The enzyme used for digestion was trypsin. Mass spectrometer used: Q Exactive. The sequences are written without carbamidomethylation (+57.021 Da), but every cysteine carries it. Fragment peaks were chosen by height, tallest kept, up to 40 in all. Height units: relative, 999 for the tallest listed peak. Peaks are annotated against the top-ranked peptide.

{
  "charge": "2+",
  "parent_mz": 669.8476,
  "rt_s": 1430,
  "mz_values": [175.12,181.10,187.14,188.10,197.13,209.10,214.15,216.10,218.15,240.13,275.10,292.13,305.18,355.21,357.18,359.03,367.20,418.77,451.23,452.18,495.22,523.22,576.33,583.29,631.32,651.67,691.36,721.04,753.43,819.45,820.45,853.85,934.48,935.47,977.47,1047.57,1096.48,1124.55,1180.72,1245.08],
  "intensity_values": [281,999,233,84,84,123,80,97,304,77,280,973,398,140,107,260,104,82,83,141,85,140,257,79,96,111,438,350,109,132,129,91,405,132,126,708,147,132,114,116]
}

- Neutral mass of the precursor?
  Taking the proton mass 1.00728 off the m/z and then multiplying by 2 gives 1337.681 Da.

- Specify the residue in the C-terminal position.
  Lysine, K.

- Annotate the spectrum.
  218.15 [y2], 305.18 [y3], 576.33 [y6], 691.36 [y7], 819.45 [y8], 934.48 [y9], 1047.57 [y10], 292.13 [b2], 275.10 [b2-17], 357.18 [int(QLD)]

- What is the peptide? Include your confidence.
  YQLDKDASISAK, 0.85 / YQLDKDASLSAK, 0.10

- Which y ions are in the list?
  y2, y3, y6, y7, y8, y9 and y10.

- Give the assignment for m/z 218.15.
  It is y2 at m/z 218.15: the last 2 residues (AK), charge 1+.

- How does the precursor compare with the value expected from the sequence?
  That is an error of -1.5 ppm, since the calculated m/z is 669.8486.